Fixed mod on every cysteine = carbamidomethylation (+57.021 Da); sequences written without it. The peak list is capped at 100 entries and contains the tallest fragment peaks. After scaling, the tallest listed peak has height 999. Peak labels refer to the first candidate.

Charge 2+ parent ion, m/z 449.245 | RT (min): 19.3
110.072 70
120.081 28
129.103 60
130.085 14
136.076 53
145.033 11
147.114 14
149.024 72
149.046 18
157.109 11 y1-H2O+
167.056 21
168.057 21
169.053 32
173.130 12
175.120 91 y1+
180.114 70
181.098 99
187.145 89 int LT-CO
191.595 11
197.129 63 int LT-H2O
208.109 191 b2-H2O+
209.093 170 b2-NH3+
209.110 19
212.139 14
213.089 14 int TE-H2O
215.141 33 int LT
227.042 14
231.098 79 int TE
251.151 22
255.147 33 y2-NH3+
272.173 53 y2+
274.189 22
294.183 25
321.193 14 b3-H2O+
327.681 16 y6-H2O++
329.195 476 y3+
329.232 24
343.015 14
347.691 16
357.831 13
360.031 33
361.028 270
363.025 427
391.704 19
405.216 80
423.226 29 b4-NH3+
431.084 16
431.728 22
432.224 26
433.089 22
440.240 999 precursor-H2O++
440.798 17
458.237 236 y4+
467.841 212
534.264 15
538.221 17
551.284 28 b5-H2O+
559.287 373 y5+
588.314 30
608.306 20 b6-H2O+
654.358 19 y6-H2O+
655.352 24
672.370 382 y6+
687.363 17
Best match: QPLTEGPR
Confidence: 99%
Next best: none
Modified residues: none
Chemical formula: C38H64N12O13
Intensity explained: 63%
Bond coverage: 6 of 7
Protein: TP53-target gene 5 protein (TP53TG5, Q9Y2B4)
Protein positions: 176-183
Protein's organism: Homo sapiens
Order not shown by the fragments: Q1-P2

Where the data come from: The sample derives from Homo sapiens. For digestion, trypsin was used. Acquired with HCD fragmentation.